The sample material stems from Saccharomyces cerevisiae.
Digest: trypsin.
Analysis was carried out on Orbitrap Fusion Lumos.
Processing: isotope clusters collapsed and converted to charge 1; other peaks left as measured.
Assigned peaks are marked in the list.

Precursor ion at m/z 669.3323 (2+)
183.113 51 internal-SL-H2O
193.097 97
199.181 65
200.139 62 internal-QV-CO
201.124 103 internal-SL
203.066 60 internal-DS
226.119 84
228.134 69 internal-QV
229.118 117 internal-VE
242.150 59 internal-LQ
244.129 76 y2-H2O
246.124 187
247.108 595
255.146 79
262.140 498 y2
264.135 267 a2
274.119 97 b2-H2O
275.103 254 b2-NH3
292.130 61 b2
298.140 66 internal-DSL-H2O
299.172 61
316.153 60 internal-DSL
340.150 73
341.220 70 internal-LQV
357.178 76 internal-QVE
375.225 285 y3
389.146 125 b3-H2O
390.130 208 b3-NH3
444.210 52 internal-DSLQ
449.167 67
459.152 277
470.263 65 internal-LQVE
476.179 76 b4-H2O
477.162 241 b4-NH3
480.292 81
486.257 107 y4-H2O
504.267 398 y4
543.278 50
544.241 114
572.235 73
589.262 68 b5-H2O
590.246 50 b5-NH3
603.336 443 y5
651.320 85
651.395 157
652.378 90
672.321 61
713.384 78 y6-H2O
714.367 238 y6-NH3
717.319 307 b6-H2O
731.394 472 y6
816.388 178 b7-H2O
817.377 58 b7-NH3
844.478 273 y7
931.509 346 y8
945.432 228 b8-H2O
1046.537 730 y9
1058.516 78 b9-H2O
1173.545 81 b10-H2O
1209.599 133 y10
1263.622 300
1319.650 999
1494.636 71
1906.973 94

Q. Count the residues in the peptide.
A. The peptide has 11 residues.

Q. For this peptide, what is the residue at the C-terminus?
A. K = lysine.

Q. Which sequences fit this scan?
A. QYDSLQVEIDK (very strong, 99%)